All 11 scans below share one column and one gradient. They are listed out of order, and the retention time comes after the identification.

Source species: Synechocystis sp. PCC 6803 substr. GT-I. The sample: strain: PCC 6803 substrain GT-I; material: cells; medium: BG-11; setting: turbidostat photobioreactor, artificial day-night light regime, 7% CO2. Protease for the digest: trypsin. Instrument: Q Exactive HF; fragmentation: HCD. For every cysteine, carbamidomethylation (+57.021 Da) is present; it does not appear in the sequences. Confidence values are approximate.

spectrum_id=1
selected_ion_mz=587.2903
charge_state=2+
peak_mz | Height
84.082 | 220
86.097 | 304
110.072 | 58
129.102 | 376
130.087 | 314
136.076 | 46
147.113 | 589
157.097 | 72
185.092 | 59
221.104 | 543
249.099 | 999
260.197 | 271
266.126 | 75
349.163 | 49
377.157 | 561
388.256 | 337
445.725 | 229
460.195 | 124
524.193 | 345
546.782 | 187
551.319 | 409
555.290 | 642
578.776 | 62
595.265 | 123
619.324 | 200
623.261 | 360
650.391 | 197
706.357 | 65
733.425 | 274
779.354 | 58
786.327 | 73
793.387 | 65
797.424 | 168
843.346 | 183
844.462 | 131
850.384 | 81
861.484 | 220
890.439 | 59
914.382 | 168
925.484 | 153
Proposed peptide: [-17.0265]-QHQM[+15.9949]VYGALK
Probability: 0.99
Peak annotations:
- 147.113: y1
- 260.197: y2
- 388.256: y4
- 551.319: y5
- 650.391: y6
- 797.424: y7
- 925.484: y8
- 249.099: b2
- 377.157: b3
- 524.193: b4
- 623.261: b5
- 786.327: b6
- 843.346: b7
- 914.382: b8
- 129.102: y1-H2O
- 130.087: y1-NH3
- 733.425: y7-CH4SO
- 861.484: y8-CH4SO
- 460.195: b4-CH4SO
- 850.384: b8-CH4SO
- 221.104: a2
- 349.163: a3
- 595.265: a5
- 555.290: precursor-CH4SO++
- 578.776: precursor-NH3++
- 266.126: int(HQ)
- 84.082: Imm-K-NH3
- 86.097: Imm-L/I
- 110.072: Imm-H
- 136.076: Imm-Y
Eluted at 28.0 min

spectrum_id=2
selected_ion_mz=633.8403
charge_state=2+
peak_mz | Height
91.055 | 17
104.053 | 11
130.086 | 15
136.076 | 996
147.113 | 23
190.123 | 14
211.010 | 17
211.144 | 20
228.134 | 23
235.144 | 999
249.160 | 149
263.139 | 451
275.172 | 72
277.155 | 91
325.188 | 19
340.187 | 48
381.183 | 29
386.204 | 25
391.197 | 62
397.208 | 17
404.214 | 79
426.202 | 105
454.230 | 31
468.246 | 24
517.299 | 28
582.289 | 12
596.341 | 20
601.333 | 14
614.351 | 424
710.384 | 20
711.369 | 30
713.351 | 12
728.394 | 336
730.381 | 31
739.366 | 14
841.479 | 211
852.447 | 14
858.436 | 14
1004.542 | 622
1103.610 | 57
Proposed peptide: YVYLNPLEGAK
Probability: 0.99
Peak annotations:
- 147.113: y1
- 275.172: y3
- 404.214: y4
- 517.299: y5
- 614.351: y6
- 728.394: y7
- 841.479: y8
- 1004.542: y9
- 1103.610: y10
- 263.139: b2
- 426.202: b3
- 130.086: y1-NH3
- 386.204: y4-H2O
- 596.341: y6-H2O
- 710.384: y7-H2O
- 711.369: y7-NH3
- 235.144: a2
- 211.144: int(PL)
- 228.134: int(LN)
- 249.160: int(YL-CO)
- 277.155: int(YL)
- 325.188: int(LNP)
- 340.187: int(PLE)
- 391.197: int(YLN)
- 397.208: int(PLEG)
- 454.230: int(NPLE)
- 468.246: int(PLEGA)
- 136.076: Imm-Y
Eluted at 45.0 min

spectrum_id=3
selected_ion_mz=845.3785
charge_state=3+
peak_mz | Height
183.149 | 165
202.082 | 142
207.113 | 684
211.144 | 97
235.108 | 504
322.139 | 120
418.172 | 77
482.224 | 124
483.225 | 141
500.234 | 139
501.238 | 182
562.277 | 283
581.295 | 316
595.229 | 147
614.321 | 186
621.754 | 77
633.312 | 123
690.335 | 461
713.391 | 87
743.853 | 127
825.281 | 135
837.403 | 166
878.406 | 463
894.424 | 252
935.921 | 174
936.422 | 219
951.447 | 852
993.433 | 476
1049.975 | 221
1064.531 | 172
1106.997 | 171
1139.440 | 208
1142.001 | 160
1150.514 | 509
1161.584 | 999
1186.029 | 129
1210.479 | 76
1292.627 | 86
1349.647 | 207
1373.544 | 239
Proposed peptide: YASNLDDGPDHGMPLGGFGAGCIGR
Probability: 0.99
Peak annotations:
- 562.277: y5
- 633.312: y6
- 690.335: y7
- 837.403: y8
- 894.424: y9
- 951.447: y10
- 1064.531: y11
- 1161.584: y12
- 581.295: y12++
- 1292.627: y13
- 1349.647: y14
- 743.853: y15++
- 878.406: y18++
- 935.921: y19++
- 993.433: y20++
- 1049.975: y21++
- 1106.997: y22++
- 1150.514: y23++
- 1186.029: y24++
- 235.108: b2
- 322.139: b3
- 621.754: b12++
- 1373.544: b13
- 1142.001: y23-NH3++
- 418.172: b4-H2O
- 207.113: a2
- 183.149: int(PL-CO)
- 202.082: int(SN)
- 211.144: int(PL)
- 936.422: y19++ iso1
Eluted at 45.8 min

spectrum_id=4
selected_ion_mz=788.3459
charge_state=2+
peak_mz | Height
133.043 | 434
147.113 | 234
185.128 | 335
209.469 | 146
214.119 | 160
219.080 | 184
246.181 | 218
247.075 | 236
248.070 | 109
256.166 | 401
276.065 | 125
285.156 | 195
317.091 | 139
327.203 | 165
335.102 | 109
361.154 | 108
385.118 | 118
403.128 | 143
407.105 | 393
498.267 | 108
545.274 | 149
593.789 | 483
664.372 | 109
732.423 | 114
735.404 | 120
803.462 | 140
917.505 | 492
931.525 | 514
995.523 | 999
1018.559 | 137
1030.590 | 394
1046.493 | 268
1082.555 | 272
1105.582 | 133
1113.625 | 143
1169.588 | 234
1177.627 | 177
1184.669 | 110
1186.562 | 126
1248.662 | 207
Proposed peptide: MDCSSPYAM[+15.9949]ASLVK
Probability: 0.99
Peak annotations:
- 147.113: y1
- 246.181: y2
- 664.372: y6
- 735.404: y7
- 995.523: y9
- 498.267: y9++
- 1082.555: y10
- 1169.588: y11
- 247.075: b2
- 407.105: b3
- 931.525: y9-CH4SO
- 1018.559: y10-CH4SO
- 1105.582: y11-CH4SO
- 219.080: a2
- 317.091: int(CSS-H2O)
- 335.102: int(CSS)
- 133.043: Imm-C(cam)
Likely also present: IAAAAM[+15.9949]INANSATIVK (2+), giving b2 185.128, b3 256.166, b4 327.203, b6 545.274, y7 732.423, y8 803.462, y9 917.505, y10 1030.590, y11 1177.627, y12 1248.662
Eluted at 35.6 min

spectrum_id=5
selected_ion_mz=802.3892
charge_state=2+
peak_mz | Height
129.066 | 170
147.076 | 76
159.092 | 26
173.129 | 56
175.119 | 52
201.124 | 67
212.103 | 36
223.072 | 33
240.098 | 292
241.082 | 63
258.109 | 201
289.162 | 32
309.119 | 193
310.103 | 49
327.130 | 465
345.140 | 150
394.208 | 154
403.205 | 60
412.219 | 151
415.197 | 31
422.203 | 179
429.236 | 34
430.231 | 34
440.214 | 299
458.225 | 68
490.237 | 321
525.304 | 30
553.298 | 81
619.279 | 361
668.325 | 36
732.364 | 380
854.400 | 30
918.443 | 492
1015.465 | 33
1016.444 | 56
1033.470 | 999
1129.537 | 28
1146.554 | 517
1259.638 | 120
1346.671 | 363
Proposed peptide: EQSLIDWLESNNR
Probability: 0.99
Peak annotations:
- 175.119: y1
- 289.162: y2
- 403.205: y3
- 490.237: y4
- 619.279: y5
- 732.364: y6
- 918.443: y7
- 1033.470: y8
- 1146.554: y9
- 1259.638: y10
- 1346.671: y11
- 258.109: b2
- 345.140: b3
- 458.225: b4
- 1015.465: y8-H2O
- 1016.444: y8-NH3
- 1129.537: y9-NH3
- 240.098: b2-H2O
- 241.082: b2-NH3
- 327.130: b3-H2O
- 440.214: b4-H2O
- 553.298: b5-H2O
- 668.325: b6-H2O
- 854.400: b7-H2O
- 430.231: a4
- 173.129: int(SL-CO)
- 201.124: int(SL)
- 415.197: int(IDW)
- 429.236: int(SLID)
- 159.092: Imm-W
Eluted at 59.4 min

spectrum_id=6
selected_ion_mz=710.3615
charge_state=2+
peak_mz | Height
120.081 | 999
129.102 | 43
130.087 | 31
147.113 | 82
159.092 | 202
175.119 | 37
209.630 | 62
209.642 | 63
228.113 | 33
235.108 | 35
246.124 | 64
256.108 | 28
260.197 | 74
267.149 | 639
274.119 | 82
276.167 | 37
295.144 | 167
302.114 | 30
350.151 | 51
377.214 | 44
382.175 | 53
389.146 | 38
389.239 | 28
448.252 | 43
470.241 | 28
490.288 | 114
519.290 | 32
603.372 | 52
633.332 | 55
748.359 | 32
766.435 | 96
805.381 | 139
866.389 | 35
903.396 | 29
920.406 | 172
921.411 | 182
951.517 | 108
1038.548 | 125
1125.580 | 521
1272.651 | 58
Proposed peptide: FFSSGQYLTELK
Probability: 0.99
Peak annotations:
- 147.113: y1
- 260.197: y2
- 389.239: y3
- 490.288: y4
- 603.372: y5
- 766.435: y6
- 951.517: y8
- 1038.548: y9
- 1125.580: y10
- 1272.651: y11
- 295.144: b2
- 382.175: b3
- 129.102: y1-H2O
- 130.087: y1-NH3
- 267.149: a2
- 235.108: int(FS)
- 120.081: Imm-F
Eluted at 47.3 min

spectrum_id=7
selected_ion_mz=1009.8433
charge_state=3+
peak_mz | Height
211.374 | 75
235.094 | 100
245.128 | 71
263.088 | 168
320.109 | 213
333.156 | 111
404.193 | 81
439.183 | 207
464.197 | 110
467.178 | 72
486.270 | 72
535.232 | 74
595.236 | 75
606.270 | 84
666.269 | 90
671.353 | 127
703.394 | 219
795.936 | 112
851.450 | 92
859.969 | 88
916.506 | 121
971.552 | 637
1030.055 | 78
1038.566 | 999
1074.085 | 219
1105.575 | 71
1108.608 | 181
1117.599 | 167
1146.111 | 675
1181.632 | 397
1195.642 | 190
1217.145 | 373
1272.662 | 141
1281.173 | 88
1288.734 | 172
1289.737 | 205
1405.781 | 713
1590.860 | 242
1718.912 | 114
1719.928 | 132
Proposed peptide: MMGFQAAGSAPFIQGQPISHPETLATAIR
Probability: 0.99
Peak annotations:
- 971.552: y9
- 1108.608: y10
- 1195.642: y11
- 1405.781: y13
- 703.394: y13++
- 1590.860: y15
- 795.936: y15++
- 1718.912: y16
- 859.969: y16++
- 916.506: y17++
- 1038.566: y19++
- 1074.085: y20++
- 1117.599: y21++
- 1146.111: y22++
- 1181.632: y23++
- 1217.145: y24++
- 1281.173: y25++
- 263.088: b2
- 320.109: b3
- 467.178: b4
- 595.236: b5
- 666.269: b6
- 851.450: y16-NH3++
- 1030.055: y19-NH3++
- 1272.662: y25-NH3++
- 235.094: a2
- 439.183: a4
- 245.128: int(PF)
- 333.156: int(GFQ)
- 404.193: int(GFQA)
- 464.197: int(MGFQ)
- 486.270: int(PFIQ)
- 671.353: int(PFIQGQ)
- 1719.928: y16 iso1
Eluted at 53.2 min

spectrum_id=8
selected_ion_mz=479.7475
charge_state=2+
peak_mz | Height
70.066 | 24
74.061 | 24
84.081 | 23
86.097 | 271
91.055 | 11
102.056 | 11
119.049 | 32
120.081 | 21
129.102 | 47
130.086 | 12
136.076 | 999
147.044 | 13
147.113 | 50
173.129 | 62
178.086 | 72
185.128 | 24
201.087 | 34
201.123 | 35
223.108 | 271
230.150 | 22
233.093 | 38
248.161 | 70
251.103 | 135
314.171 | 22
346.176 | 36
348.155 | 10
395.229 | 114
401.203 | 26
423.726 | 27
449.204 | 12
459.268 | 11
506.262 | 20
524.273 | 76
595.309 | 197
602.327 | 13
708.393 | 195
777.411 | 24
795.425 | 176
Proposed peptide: YSLAEFTK
Probability: 0.99
Peak annotations:
- 147.113: y1
- 248.161: y2
- 395.229: y3
- 524.273: y4
- 595.309: y5
- 708.393: y6
- 795.425: y7
- 251.103: b2
- 129.102: y1-H2O
- 130.086: y1-NH3
- 230.150: y2-H2O
- 506.262: y4-H2O
- 777.411: y7-H2O
- 233.093: b2-H2O
- 346.176: b3-H2O
- 223.108: a2
- 173.129: int(SL-CO)
- 185.128: int(LA)
- 201.087: int(AE)
- 201.123: int(SL)
- 314.171: int(LAE)
- 348.155: int(AEF)
- 401.203: int(SLAE)
- 449.204: int(AEFT)
- 74.061: Imm-T
- 84.081: Imm-K-NH3
- 86.097: Imm-L/I
- 102.056: Imm-E
- 120.081: Imm-F
- 136.076: Imm-Y
Eluted at 39.2 min

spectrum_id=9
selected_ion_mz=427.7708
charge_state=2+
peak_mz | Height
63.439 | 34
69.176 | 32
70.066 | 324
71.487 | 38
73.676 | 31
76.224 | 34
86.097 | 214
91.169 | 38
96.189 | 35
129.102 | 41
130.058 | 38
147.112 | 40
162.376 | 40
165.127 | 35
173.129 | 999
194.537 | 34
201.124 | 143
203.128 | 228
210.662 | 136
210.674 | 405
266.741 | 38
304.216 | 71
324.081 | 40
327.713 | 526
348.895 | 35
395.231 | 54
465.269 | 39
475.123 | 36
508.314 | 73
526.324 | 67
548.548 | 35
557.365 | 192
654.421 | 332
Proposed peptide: SLPPSILK
Probability: 0.95
Peak annotations:
- 147.112: y1
- 557.365: y5
- 654.421: y6
- 327.713: y6++
- 201.124: b2
- 395.231: b4
- 129.102: y1-H2O
- 173.129: a2
- 508.314: int(PPSIL)
- 70.066: Imm-P
- 86.097: Imm-L/I
Eluted at 37.0 min

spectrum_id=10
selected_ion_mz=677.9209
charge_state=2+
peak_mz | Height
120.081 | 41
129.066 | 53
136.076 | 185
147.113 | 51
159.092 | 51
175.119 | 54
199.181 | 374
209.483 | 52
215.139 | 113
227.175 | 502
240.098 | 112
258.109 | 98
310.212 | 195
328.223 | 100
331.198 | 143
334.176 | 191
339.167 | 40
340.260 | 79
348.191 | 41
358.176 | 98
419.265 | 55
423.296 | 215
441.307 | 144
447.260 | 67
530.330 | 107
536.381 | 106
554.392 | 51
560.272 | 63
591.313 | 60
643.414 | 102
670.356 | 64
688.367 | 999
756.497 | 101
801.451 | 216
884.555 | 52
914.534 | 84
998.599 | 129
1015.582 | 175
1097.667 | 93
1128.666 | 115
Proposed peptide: ILLTIIPPYPSK
Probability: 0.99
Peak annotations:
- 147.113: y1
- 331.198: y3
- 591.313: y5
- 688.367: y6
- 801.451: y7
- 914.534: y8
- 1015.582: y9
- 1128.666: y10
- 227.175: b2
- 340.260: b3
- 441.307: b4
- 554.392: b5
- 670.356: y6-H2O
- 423.296: b4-H2O
- 536.381: b5-H2O
- 199.181: a2
- 215.139: int(LT)
- 310.212: int(LLT-H2O)
- 328.223: int(LLT)
- 358.176: int(PPY)
- 136.076: Imm-Y
Eluted at 57.2 min

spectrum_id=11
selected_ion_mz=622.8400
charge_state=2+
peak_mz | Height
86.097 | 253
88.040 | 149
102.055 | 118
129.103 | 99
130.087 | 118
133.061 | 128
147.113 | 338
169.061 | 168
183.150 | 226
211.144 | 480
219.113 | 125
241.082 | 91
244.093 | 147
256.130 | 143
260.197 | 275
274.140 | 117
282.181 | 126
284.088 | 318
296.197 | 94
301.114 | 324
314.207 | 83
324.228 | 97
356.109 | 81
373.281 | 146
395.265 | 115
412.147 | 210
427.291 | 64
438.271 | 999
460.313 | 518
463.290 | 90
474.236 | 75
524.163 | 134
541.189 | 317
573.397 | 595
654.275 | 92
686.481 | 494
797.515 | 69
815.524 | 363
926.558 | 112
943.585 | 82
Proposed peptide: EGDQEILSLLK
Probability: 0.99
Peak annotations:
- 147.113: y1
- 260.197: y2
- 373.281: y3
- 460.313: y4
- 573.397: y5
- 686.481: y6
- 815.524: y7
- 943.585: y8
- 129.103: y1-H2O
- 130.087: y1-NH3
- 797.515: y7-H2O
- 926.558: y8-NH3
- 463.290: y8-H2O++
- 169.061: b2-H2O
- 284.088: b3-H2O
- 412.147: b4-H2O
- 541.189: b5-H2O
- 654.275: b6-H2O
- 102.055: a1
- 244.093: int(DQ)
- 296.197: int(ILS-H2O)
- 301.114: int(GDQ)
- 314.207: int(ILS)
- 427.291: int(ILSL)
- 86.097: Imm-L/I
- 88.040: Imm-D
Eluted at 54.0 min